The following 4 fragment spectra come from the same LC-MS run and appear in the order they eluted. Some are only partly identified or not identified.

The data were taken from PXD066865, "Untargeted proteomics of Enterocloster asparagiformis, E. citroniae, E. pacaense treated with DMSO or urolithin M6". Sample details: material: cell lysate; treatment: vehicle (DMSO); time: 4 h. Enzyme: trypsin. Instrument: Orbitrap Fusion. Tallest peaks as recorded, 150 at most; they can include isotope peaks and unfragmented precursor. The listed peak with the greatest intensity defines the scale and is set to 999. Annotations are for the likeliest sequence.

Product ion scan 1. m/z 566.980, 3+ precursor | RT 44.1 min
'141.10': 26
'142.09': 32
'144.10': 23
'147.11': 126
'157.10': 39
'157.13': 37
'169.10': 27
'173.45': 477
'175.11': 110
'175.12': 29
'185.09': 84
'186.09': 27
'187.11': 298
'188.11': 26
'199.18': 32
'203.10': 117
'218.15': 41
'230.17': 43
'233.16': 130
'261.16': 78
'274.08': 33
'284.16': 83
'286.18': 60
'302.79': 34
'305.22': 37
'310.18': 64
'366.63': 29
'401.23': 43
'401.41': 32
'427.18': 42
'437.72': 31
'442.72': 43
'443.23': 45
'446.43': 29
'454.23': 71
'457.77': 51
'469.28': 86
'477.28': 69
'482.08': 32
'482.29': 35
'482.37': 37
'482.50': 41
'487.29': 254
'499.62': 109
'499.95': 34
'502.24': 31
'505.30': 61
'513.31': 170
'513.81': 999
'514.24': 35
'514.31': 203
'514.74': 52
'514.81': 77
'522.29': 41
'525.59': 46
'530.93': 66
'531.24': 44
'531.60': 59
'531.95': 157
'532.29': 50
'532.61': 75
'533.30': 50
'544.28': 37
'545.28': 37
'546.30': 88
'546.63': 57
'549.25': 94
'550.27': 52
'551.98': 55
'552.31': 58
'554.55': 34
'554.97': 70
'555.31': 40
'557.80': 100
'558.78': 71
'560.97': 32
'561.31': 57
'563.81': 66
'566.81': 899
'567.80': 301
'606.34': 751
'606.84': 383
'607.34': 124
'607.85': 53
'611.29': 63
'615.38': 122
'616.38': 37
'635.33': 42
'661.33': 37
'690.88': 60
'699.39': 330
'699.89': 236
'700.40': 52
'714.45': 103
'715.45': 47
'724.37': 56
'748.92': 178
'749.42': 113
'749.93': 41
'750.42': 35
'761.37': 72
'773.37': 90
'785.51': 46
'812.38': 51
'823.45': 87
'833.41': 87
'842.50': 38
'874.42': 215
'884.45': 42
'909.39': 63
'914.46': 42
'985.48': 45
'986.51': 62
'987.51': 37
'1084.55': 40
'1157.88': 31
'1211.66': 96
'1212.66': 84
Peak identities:
m/z 147.11: y1
m/z 218.15: y2
m/z 487.29: y5
m/z 615.38: y6
m/z 714.45: y7
m/z 457.77: y9(2+)
m/z 522.29: y10(2+)
m/z 557.80: y11(2+)
m/z 1211.66: y12
m/z 606.34: y12(2+)
m/z 699.39: y13(2+)
m/z 748.92: y14(2+)
m/z 499.62: y14(3+)
m/z 533.30: y15(3+)
m/z 203.10: b2
m/z 985.48: b9
m/z 1084.55: b10
m/z 187.11: y4-NH3(2+)
m/z 469.28: y5-H2O
m/z 185.09: b2-H2O
m/z 284.16: b3-H2O
m/z 175.11: a2
m/z 560.97: p-H2O(3+)
m/z 499.95: y14(3+) M+1
m/z 561.31: p-H2O(3+) M+1
m/z 606.84: y12(2+) M+1
m/z 607.34: y12(2+) M+2
m/z 699.89: y13(2+) M+1
m/z 715.45: y7 M+1
m/z 749.42: y14(2+) M+1
m/z 1212.66: y12 M+1
First choice: TTVK[+58.0055]PAEEAVKPTAAK [moderate, 75%]
Precursor neutral mass: 1697.918 Da

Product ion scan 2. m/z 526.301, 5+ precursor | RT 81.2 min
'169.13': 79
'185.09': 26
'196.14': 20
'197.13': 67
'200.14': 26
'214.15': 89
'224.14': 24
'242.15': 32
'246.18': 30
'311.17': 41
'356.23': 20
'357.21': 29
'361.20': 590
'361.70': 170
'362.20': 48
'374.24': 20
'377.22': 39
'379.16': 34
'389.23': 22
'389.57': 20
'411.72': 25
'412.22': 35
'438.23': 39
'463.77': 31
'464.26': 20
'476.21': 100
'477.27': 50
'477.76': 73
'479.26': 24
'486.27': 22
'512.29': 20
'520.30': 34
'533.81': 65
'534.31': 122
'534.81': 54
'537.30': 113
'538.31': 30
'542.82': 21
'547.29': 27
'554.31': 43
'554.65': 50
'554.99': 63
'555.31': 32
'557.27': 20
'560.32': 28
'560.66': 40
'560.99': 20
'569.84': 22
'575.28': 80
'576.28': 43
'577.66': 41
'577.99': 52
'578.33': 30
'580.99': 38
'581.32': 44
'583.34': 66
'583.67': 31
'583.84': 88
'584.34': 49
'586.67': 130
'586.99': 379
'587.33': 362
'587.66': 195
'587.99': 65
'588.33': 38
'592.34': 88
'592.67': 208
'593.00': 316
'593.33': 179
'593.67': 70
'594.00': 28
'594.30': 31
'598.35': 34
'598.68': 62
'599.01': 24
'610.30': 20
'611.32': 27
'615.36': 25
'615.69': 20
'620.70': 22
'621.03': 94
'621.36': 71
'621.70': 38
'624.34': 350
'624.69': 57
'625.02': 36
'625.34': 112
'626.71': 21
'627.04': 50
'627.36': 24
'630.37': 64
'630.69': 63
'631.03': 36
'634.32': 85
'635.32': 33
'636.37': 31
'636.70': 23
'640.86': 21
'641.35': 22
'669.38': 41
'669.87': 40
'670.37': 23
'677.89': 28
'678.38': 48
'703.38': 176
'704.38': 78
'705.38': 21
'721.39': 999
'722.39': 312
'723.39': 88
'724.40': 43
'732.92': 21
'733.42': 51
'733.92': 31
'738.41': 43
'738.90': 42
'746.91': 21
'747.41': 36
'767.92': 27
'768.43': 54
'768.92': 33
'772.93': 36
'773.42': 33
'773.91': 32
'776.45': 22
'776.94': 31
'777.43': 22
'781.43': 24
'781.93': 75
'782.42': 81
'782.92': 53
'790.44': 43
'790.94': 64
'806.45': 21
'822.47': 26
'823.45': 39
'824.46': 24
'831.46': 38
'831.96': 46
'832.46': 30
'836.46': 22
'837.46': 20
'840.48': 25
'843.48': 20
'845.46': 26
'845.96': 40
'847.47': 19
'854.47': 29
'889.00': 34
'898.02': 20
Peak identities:
m/z 246.18: y2
m/z 374.24: y3
m/z 537.30: y4
m/z 624.34: y5
m/z 242.15: b2
m/z 721.39: b6
m/z 361.20: b6(2+)
m/z 486.27: b8(2+)
m/z 542.82: b9(2+)
m/z 592.34: b10(2+)
m/z 678.38: b12(2+)
m/z 790.94: b14(2+)
m/z 840.48: b15(2+)
m/z 560.66: b15(3+)
m/z 598.68: b16(3+)
m/z 636.37: b17(3+)
m/z 356.23: y3-H2O
m/z 357.21: y3-NH3
m/z 224.14: b2-H2O
m/z 438.23: b4-H2O
m/z 575.28: b5-H2O
m/z 703.38: b6-H2O
m/z 477.27: b8-H2O(2+)
m/z 477.76: b8-NH3(2+)
m/z 533.81: b9-H2O(2+)
m/z 534.31: b9-NH3(2+)
m/z 583.34: b10-H2O(2+)
m/z 583.84: b10-NH3(2+)
m/z 640.86: b11-H2O(2+)
m/z 641.35: b11-NH3(2+)
m/z 669.38: b12-H2O(2+)
m/z 733.42: b13-H2O(2+)
m/z 781.93: b14-H2O(2+)
m/z 782.42: b14-NH3(2+)
m/z 831.46: b15-H2O(2+)
m/z 831.96: b15-NH3(2+)
m/z 889.00: b16-NH3(2+)
m/z 214.15: a2
m/z 169.13: int PV-CO
m/z 185.09: int PS
m/z 197.13: int PV
m/z 311.17: int PVN
m/z 379.16: int SYQ
m/z 412.22: int NIPS
m/z 476.21: int PSYQ
m/z 361.70: b6(2+) M+1
m/z 362.20: b6(2+) M+2
m/z 534.81: b9-NH3(2+) M+1
m/z 538.31: y4 M+1
m/z 560.99: b15(3+) M+1
m/z 576.28: b5-H2O M+1
m/z 584.34: b10-NH3(2+) M+1
m/z 599.01: b16(3+) M+1
m/z 625.34: y5 M+1
m/z 636.70: b17(3+) M+1
m/z 669.87: b12-H2O(2+) M+1
m/z 704.38: b6-H2O M+1
m/z 705.38: b6-H2O M+2
m/z 722.39: b6 M+1
m/z 723.39: b6 M+2
m/z 724.40: b6 M+3
m/z 733.92: b13-H2O(2+) M+1
m/z 782.92: b14-NH3(2+) M+1
m/z 832.46: b15-NH3(2+) M+1
First choice: QIVDHKHILVN[+0.9840]GKPVNIPSYQVK [low, 55%]; or QIVDHKHILVNGKPVNIPSYQVK via the M+1 peak [very low, 20%]; or QIVDHKHILVNGKPVN[+0.9840]IPSYQVK [very low, 5%]
Precursor neutral mass: 2626.469 Da

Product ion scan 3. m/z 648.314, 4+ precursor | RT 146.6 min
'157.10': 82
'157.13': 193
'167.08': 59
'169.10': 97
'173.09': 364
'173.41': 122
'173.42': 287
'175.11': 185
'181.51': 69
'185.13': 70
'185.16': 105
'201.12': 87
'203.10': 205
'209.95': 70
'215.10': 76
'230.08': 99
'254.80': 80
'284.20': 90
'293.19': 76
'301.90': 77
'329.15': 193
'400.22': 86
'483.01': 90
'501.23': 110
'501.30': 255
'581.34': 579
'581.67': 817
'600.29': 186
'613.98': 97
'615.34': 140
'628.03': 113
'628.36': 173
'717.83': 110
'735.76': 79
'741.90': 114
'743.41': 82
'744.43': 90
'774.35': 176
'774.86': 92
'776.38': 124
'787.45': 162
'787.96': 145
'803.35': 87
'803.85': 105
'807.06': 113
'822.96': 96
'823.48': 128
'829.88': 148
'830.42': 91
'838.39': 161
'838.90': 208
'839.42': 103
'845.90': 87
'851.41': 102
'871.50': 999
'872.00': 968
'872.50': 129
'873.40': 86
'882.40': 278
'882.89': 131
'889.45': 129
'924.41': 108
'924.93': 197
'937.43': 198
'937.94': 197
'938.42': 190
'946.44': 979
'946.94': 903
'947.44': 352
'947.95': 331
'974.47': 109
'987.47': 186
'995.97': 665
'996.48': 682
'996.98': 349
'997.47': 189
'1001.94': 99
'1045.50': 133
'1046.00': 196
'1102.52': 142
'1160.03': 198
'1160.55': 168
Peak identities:
m/z 501.30: y5
m/z 615.34: y6
m/z 743.41: y7
m/z 717.83: y12(2+)
m/z 838.39: y14(2+)
m/z 946.44: y16(2+)
m/z 995.97: y17(2+)
m/z 1045.50: y18(2+)
m/z 1102.52: y19(2+)
m/z 1160.03: y20(2+)
m/z 173.09: b2
m/z 501.23: b5
m/z 600.29: b6
m/z 201.12: y2-NH3
m/z 829.88: y14-NH3(2+)
m/z 937.43: y16-H2O(2+)
m/z 987.47: y17-NH3(2+)
m/z 946.94: y16(2+) M+1
m/z 947.44: y16(2+) M+2
m/z 947.95: y16(2+) M+3
m/z 996.48: y17(2+) M+1
m/z 996.98: y17(2+) M+2
m/z 1046.00: y18(2+) M+1
First choice: TAVDNVVSEQLTYFLEQNPSVAK with a calcium ion in place of two protons (+37.947 Da); the site is not settled [high, 90%]
Taxon: [Clostridium] asparagiforme
Precursor neutral mass: 2589.227 Da

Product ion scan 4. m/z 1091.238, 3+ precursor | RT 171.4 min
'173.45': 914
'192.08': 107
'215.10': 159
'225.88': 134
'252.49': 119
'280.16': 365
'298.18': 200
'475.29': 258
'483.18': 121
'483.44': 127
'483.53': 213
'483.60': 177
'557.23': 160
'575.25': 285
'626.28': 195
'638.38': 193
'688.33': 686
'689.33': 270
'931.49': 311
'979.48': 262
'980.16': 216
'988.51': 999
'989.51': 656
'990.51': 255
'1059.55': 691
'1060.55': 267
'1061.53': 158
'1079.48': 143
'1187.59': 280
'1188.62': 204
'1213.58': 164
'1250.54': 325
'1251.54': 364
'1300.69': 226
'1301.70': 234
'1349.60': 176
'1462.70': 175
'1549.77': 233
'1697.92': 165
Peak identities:
m/z 475.29: y4
m/z 931.49: y8
m/z 988.51: y9
m/z 1059.55: y10
m/z 1187.59: y11
m/z 1300.69: y12
m/z 575.25: b5
m/z 688.33: b6
m/z 1079.48: b9
m/z 1250.54: b11
m/z 1349.60: b12
m/z 1462.70: b13
m/z 557.23: b5-H2O
m/z 280.16: int PVT-H2O
m/z 298.18: int PVT
m/z 689.33: b6 M+1
m/z 989.51: y9 M+1
m/z 990.51: y9 M+2
m/z 1060.55: y10 M+1
m/z 1251.54: b11 M+1
m/z 1301.70: y12 M+1
First choice: [+42.0106]-VGM[+15.9949]TQIFDENGVLIPVTVLQAGPC[+58.0055]VVTQVK [low, 40%]
Precursor neutral mass: 3270.692 Da